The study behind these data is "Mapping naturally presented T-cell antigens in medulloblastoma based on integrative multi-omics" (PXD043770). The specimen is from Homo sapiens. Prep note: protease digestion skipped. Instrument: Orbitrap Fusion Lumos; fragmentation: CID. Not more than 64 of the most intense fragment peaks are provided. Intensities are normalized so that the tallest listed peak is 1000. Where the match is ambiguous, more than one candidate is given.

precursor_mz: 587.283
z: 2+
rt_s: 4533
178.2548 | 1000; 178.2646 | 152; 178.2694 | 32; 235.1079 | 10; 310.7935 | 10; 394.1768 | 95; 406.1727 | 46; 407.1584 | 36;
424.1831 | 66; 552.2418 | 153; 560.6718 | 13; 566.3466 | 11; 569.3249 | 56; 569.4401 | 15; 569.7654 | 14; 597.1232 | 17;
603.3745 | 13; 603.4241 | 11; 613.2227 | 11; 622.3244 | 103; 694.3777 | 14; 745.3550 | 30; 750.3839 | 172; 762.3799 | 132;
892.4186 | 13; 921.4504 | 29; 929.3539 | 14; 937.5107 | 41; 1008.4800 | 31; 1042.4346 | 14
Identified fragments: {"424.1831": "y4", "552.2418": "y5", "762.3799": "y7", "622.3244": "b5", "750.3839": "b6", "921.4504": "b8", "1008.4800": "b9", "235.1079": "y2-H2O", "406.1727": "y4-H2O", "407.1584": "y4-NH3", "745.3550": "y7-NH3", "892.4186": "y8-NH3", "394.1768": "b3-H2O"}
Putative peptide: YTFPLQGNSF
Estimated probability: 99%
Modified residues: none | Formula: C56H76N12O16 | Calculated monoisotopic mass: 1172.5502 Da | Bond coverage: 5 of 9 | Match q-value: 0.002 | Neutral mass: 1172.551 Da | Order not shown by the fragments: Y1-F3, P4-L5, G7-N8